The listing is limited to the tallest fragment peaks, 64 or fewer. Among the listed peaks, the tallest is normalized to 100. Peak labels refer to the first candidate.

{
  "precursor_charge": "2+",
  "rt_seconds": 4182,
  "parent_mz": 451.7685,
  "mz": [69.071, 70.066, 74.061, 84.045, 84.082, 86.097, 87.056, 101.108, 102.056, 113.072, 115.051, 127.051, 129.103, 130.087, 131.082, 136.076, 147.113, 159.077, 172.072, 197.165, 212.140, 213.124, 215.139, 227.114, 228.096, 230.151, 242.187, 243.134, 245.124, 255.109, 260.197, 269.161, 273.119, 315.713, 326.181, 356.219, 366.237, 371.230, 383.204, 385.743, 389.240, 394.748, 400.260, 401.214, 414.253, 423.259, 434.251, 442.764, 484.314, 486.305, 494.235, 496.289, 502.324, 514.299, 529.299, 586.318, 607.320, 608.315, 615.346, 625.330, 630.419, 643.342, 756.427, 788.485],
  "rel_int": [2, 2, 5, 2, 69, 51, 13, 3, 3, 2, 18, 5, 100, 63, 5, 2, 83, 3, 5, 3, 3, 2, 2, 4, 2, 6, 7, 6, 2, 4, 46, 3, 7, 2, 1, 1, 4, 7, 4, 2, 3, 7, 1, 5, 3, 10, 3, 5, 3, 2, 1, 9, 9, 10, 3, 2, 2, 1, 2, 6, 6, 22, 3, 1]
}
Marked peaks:
| m/z | ion |
|---|---|
| 74.061 | T immonium |
| 84.045 | E-H2O immonium |
| 84.082 | K-NH3 immonium |
| 86.097 | L/I immonium |
| 87.056 | N immonium |
| 101.108 | a1 |
| 102.056 | E immonium |
| 129.103 | y1-H2O |
| 130.087 | y1-NH3 |
| 131.082 | TG-CO internal |
| 147.113 | y1 |
| 159.077 | TG internal |
| 172.072 | GN internal |
| 215.139 | IT internal |
| 242.187 | b2 |
| 243.134 | EL internal |
| 255.109 | TGN-H2O internal |
| 260.197 | y2 |
| 273.119 | TGN internal |
| 371.230 | y3-H2O |
| 389.240 | y3 |
| 400.260 | b4 |
| 442.764 | p-H2O(2+) |
| 486.305 | a5 |
| 496.289 | b5-H2O |
| 514.299 | b5 |
| 615.346 | a6 |
| 625.330 | b6-H2O |
| 643.342 | b6 |
| 756.427 | b7 |
Assignment: KITGNELK (prob. 80%)
Neutral mass: 901.522 Da

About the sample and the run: Digest: trypsin. Instrument: Q Exactive HF (fragmentation by HCD).